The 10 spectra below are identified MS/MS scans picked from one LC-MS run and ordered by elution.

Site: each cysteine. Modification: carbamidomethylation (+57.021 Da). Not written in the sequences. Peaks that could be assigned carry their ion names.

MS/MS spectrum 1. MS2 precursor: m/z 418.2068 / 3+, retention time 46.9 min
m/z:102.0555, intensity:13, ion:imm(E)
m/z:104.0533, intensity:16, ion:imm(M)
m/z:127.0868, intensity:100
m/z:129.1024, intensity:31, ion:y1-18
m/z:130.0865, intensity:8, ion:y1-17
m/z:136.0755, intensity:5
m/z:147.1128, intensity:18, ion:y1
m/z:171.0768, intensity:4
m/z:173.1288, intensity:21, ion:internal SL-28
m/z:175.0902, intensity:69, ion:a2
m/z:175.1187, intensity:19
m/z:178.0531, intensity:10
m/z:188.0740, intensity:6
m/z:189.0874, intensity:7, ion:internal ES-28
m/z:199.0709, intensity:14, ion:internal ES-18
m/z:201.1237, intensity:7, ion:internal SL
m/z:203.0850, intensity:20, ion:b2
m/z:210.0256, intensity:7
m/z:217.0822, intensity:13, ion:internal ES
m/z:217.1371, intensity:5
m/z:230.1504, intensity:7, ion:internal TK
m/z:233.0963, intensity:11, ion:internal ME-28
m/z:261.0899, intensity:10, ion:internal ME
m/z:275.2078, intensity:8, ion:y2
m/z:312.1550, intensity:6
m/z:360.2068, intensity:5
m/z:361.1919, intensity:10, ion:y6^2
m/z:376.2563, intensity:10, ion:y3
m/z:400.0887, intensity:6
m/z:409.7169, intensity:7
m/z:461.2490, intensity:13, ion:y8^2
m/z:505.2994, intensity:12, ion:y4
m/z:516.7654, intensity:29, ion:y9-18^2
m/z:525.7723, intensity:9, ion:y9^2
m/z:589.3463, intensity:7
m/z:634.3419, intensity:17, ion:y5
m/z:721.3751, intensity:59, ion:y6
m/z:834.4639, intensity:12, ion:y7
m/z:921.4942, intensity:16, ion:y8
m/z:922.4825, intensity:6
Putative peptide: AMESLSEETKK
Confidence in the match: 99%
Chemical formula: C51H89N13O21S | Monoisotopic mass: 1251.6017 Da | Share of listed intensity explained: 71% | Residues whose order the peaks leave open: A1-M2

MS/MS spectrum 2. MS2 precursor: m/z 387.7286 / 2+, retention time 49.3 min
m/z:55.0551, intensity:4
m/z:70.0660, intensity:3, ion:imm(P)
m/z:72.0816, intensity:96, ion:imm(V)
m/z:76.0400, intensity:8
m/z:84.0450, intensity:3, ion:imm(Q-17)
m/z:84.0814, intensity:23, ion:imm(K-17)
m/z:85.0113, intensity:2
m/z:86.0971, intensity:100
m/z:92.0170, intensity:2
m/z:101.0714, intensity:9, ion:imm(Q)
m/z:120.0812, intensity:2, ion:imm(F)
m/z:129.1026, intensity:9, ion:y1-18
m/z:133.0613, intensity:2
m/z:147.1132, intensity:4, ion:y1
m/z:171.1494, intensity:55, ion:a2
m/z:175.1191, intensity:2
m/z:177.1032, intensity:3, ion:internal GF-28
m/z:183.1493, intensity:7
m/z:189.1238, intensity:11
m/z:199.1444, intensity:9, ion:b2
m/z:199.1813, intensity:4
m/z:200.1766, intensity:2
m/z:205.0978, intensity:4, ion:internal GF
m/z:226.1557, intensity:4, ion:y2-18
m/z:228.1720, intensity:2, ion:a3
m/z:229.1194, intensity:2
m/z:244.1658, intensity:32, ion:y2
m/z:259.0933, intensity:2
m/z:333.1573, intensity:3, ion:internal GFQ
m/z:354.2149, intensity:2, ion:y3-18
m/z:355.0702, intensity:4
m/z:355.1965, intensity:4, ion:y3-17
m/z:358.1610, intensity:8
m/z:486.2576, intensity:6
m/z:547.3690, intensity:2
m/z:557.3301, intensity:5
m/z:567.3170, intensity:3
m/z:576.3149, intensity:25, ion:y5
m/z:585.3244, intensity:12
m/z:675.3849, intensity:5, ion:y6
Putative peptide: VVGFQPK
Confidence in the match: 99%
Chemical formula: C37H59N9O9 | Monoisotopic mass: 773.4436 Da | Share of listed intensity explained: 61% | Source protein: Thioredoxin (trxA, P0A0K6) | Protein's organism: Staphylococcus aureus | Residues whose order the peaks leave open: G3-Q5

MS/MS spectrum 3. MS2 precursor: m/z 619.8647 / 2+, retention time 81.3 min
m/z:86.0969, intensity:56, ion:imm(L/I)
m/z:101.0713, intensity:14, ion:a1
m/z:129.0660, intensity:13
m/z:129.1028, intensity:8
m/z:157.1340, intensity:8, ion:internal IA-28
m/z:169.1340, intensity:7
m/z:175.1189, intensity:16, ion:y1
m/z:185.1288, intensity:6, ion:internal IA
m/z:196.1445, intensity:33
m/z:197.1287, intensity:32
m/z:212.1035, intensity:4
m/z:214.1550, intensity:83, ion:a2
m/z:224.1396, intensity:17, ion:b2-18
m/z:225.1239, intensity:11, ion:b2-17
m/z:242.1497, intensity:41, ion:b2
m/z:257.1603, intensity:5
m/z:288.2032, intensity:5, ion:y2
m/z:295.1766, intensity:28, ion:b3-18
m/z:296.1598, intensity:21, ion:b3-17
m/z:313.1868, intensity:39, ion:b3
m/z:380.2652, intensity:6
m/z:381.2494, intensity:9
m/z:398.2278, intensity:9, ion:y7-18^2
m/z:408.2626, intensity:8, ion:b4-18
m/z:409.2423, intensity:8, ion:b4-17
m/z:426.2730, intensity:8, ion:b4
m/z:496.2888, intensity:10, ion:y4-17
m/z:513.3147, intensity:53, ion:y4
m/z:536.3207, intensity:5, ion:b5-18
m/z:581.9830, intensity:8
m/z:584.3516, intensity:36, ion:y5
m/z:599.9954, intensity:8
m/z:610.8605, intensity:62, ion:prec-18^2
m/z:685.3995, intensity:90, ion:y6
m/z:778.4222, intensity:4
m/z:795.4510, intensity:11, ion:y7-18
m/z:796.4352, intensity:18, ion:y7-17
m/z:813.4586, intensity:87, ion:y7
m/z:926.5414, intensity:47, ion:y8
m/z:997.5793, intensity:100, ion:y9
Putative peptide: QIALQTAPQIR
Confidence in the match: 99%
Chemical formula: C54H95N17O16 | Monoisotopic mass: 1237.7143 Da | Share of listed intensity explained: 87% | Source protein: TelA-like protein SAV1406 (SAV1406, P60107) | Protein's organism: Staphylococcus aureus | Residues whose order the peaks leave open: Q1-I2, P8-Q9

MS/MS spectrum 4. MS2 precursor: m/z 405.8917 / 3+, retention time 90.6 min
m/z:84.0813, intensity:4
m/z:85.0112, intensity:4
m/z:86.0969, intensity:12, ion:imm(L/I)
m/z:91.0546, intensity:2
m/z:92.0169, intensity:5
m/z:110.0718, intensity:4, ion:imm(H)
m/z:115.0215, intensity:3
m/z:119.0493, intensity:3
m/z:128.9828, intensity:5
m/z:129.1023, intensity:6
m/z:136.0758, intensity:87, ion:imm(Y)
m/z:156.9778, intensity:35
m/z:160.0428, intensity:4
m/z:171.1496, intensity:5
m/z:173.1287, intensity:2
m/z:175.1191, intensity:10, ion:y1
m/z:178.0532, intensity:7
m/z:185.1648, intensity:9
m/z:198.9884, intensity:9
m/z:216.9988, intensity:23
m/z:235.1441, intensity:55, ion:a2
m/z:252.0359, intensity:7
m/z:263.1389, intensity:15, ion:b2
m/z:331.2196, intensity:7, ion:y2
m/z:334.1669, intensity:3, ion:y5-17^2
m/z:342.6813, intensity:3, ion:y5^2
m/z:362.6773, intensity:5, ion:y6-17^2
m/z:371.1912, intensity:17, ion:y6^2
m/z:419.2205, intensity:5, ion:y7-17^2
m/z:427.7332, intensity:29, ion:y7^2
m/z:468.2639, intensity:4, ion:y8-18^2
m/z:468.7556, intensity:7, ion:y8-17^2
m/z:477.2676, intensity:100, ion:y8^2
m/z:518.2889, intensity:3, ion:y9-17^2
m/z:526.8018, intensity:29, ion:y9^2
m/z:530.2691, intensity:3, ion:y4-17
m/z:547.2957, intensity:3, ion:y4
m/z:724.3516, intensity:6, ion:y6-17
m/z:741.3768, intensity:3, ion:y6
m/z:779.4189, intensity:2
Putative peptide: YVVIGHSERR
Confidence in the match: 99%
Chemical formula: C53H86N18O15 | Monoisotopic mass: 1214.6520 Da | Share of listed intensity explained: 75% | Residues whose order the peaks leave open: S7-E8

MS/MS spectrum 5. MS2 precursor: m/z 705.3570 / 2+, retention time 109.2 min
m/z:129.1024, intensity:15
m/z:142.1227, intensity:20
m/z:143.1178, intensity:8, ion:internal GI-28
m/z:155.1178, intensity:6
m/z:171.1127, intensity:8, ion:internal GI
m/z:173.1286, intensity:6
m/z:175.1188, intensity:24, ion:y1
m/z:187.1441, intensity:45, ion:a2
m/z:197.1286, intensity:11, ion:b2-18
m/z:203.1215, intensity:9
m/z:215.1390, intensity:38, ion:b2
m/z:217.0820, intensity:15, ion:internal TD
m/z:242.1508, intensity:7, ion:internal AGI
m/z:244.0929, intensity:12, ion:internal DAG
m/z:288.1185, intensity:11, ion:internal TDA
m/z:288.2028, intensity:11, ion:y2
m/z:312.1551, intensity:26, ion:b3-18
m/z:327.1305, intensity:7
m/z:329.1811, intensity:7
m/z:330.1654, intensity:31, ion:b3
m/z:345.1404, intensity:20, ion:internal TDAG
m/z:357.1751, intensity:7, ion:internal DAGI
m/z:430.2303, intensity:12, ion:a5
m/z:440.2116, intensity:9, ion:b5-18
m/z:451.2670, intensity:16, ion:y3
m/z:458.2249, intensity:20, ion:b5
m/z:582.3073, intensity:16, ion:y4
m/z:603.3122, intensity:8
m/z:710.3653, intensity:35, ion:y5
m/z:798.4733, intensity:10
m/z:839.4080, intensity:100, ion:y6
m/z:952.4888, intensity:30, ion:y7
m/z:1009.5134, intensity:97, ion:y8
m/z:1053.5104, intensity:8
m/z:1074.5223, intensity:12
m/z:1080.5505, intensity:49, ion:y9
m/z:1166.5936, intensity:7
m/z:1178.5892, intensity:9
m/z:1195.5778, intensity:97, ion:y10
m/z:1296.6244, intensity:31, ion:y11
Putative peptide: ITDAGIEQMYIR
Confidence in the match: 99%
Chemical formula: C61H100N16O20S | Monoisotopic mass: 1408.7021 Da | Share of listed intensity explained: 86% | Residues whose order the peaks leave open: none

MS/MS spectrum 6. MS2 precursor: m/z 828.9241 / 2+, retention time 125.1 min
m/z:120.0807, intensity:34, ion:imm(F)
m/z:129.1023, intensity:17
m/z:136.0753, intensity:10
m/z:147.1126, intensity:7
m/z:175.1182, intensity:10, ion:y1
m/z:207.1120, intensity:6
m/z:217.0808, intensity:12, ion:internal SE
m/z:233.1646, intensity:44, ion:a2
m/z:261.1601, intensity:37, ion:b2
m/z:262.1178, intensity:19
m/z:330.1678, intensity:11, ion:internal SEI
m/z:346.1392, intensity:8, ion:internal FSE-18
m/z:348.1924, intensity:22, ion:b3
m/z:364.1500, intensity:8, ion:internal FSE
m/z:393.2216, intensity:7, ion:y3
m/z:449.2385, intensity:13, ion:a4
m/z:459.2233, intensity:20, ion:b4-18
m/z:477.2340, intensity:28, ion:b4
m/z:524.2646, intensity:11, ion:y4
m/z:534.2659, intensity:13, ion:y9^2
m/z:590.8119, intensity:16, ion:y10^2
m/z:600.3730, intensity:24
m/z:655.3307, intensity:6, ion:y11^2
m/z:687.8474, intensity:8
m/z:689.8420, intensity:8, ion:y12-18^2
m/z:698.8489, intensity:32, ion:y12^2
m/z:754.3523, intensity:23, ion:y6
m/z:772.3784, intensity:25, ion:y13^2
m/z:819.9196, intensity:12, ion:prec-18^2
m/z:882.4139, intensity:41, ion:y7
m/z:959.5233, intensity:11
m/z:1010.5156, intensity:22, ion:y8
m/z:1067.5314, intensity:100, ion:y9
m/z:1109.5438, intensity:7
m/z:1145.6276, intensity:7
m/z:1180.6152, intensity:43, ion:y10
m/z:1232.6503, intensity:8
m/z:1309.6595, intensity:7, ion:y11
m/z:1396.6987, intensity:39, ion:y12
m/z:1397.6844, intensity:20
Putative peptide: IFSEIGKQTEMFAR
Confidence in the match: 99%
Chemical formula: C74H117N19O22S | Monoisotopic mass: 1655.8341 Da | Share of listed intensity explained: 82% | Residues whose order the peaks leave open: T9-E10, F12-A13

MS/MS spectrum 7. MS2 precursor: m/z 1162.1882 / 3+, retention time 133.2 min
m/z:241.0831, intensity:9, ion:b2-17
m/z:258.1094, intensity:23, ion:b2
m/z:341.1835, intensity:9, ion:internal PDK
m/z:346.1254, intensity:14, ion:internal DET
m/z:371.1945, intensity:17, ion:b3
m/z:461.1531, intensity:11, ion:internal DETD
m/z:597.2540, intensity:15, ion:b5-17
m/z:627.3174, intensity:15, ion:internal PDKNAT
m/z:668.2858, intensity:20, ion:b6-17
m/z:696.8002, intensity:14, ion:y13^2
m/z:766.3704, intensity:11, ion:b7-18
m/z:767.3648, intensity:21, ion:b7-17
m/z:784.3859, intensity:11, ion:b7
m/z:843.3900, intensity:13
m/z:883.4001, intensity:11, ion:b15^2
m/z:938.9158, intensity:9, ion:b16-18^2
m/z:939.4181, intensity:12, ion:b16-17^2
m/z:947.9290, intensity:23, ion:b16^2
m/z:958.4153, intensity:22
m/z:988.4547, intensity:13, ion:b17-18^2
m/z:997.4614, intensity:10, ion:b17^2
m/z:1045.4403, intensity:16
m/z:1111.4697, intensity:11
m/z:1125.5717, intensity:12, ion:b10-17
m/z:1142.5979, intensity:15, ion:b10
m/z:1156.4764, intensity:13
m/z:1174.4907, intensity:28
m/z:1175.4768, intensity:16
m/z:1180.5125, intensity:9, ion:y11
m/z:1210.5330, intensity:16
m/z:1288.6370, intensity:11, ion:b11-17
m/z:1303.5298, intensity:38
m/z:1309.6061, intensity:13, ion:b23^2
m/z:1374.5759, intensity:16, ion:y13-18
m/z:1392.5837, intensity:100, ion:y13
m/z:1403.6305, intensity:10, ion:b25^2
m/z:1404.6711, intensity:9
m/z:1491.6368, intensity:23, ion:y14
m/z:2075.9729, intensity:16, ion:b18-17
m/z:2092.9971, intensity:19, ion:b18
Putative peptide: QEIQDAVMKVYDETDEVVPDKNATSEDSEEA
Confidence in the match: 90%
Chemical formula: C144H226N36O62S | Monoisotopic mass: 3483.5359 Da | Share of listed intensity explained: 74% | Source protein: Putative septation protein SpoVG (spoVG, Q99WA5) | Protein's organism: Staphylococcus aureus | Residues whose order the peaks leave open: Q1-E2, Q4-V7, M8-V10, Y11-D15, P19-D20, K21-A23, T24-S25, E26-A31

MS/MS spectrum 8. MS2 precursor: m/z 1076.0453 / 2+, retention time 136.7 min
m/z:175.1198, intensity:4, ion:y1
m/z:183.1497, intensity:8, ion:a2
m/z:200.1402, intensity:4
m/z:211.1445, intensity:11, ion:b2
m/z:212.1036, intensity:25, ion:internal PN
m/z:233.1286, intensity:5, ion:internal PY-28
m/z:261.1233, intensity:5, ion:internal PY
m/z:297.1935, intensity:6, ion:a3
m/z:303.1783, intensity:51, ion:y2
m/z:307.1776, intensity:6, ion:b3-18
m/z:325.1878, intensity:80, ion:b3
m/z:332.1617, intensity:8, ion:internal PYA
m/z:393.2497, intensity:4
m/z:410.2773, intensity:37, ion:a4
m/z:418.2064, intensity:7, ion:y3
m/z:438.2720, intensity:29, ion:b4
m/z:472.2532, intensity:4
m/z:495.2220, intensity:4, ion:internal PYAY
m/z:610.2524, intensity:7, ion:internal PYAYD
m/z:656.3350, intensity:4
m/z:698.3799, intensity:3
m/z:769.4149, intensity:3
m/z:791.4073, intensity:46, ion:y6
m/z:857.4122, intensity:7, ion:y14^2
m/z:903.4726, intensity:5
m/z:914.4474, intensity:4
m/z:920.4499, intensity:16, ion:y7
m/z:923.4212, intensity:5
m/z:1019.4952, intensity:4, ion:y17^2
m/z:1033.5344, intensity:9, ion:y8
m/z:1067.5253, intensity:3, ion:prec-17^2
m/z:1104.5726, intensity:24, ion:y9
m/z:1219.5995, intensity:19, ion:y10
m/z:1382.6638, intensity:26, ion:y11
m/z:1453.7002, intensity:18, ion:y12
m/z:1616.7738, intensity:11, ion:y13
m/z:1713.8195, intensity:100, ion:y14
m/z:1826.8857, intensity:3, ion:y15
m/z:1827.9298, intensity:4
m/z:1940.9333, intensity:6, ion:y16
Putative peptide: LPNLPYAYDALEPYIDQR
Confidence in the match: 99%
Chemical formula: C100H147N23O30 | Monoisotopic mass: 2150.0684 Da | Share of listed intensity explained: 93% | Source protein: Superoxide dismutase [Mn/Fe] 2 (sodM, P66830) | Protein's organism: Staphylococcus aureus | Residues whose order the peaks leave open: P13-I15

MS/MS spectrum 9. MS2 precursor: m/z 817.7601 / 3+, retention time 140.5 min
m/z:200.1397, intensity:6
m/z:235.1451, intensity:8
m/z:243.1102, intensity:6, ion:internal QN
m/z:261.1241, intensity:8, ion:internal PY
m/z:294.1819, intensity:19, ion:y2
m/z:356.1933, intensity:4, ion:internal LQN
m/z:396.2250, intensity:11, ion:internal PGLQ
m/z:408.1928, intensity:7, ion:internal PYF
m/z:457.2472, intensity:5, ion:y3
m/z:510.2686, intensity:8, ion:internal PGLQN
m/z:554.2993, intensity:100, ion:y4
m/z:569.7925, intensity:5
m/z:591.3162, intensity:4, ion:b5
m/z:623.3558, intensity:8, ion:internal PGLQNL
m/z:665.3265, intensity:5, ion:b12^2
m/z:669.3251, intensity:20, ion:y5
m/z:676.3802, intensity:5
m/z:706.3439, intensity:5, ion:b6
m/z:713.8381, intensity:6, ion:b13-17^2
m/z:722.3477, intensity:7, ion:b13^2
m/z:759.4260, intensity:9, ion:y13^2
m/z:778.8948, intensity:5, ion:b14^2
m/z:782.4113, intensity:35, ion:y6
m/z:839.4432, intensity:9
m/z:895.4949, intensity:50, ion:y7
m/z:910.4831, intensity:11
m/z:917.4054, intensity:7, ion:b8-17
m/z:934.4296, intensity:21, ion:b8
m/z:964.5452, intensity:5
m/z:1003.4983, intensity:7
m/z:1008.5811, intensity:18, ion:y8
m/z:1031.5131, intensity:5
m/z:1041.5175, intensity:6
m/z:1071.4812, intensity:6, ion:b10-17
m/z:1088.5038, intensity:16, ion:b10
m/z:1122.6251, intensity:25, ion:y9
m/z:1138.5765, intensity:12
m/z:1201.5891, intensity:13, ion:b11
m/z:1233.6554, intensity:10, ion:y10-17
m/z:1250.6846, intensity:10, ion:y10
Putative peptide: IKDAYDNNPGLQNLLLDPYFK
Confidence in the match: 99%
Chemical formula: C113H171N27O34 | Monoisotopic mass: 2450.2482 Da | Share of listed intensity explained: 85% | Source protein: 6-phosphogluconate dehydrogenase, decarboxylating (gnd, Q931R3) | Protein's organism: Staphylococcus aureus | Residues whose order the peaks leave open: I1-Y5, P9-G10, F20-K21
Likely also present: ALSIDTIEKANSGHPGLPMGAAPMAYTLWTR, 4+, precursor 818.17. Ions: 676.3802 -> y5 | 839.4432 -> y6 | 910.4831 -> y7 | 1041.5175 -> y8 | 1138.5765 -> y9

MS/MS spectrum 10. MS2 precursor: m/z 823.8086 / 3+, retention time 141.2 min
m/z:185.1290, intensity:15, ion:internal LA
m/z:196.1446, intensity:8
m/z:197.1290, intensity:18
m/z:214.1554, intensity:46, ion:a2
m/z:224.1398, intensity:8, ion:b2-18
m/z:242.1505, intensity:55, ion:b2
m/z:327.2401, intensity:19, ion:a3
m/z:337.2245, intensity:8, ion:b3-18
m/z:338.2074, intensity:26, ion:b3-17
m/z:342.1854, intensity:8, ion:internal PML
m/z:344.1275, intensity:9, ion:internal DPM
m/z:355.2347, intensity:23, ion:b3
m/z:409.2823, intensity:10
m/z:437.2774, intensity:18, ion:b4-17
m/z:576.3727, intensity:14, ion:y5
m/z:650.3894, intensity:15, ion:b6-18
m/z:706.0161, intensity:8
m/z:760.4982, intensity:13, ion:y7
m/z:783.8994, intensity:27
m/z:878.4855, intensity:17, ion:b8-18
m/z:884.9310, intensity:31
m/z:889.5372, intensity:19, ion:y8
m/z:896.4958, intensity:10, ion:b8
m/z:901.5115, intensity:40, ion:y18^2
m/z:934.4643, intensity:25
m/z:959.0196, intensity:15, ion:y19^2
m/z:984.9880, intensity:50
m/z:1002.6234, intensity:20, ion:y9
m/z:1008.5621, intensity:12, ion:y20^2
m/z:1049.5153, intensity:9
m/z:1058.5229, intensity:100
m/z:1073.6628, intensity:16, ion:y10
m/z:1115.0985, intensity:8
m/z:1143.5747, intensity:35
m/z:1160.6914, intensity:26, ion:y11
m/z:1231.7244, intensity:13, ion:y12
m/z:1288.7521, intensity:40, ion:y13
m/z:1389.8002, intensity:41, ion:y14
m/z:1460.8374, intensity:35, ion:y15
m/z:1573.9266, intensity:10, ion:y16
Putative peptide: QIIVVDPMLATGASAIEAITSLKK
Confidence in the match: 99%
Chemical formula: C110H193N27O34S | Monoisotopic mass: 2468.3924 Da | Share of listed intensity explained: 64% | Source protein: Uracil phosphoribosyltransferase (upp, P67395) | Protein's organism: Staphylococcus aureus | Residues whose order the peaks leave open: Q1-I2, P7-M8, A18-I19, T20-K24

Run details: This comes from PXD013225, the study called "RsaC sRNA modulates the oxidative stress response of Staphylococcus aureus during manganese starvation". The sample under study is from Staphylococcus aureus. The study examines how the atypical small RNA RsaC of Staphylococcus aureus controls the oxidative stress response, manganese import and nutritional immunity. Label-free proteomics compared cytoplasmic proteins of tested strains grown for 6 h in BHI or in manganese-depleted (chelex-treated) BHI with or without added MnCl2. Cytoplasmic protein extracts from cells grown 6 h, trypsin digestion, label-free spectral count nanoLC-MS/MS (TripleTOF 5600 or Q Exactive), in triplicate. The proteins underwent trypsin digestion.